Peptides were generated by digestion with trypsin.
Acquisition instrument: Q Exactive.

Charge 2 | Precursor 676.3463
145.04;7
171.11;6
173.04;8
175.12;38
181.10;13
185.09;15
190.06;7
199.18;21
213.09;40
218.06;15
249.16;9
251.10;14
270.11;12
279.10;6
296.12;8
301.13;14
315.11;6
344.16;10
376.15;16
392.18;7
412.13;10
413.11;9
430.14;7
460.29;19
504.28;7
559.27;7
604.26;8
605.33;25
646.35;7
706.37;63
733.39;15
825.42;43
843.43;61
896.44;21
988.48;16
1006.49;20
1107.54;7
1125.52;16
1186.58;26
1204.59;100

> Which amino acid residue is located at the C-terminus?
Arginine [R].

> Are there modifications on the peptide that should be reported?
Modifications to report: none.

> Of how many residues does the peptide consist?
12 residues.

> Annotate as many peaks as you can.
175.12: y1 +R, 460.29: y4 +ATL, 646.35: y6 +AD, 733.39: y7 +S, 896.44: y8 +Y, 1125.52: y10 +ND, 199.18: a2

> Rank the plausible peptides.
IINDYSADATLR (99%)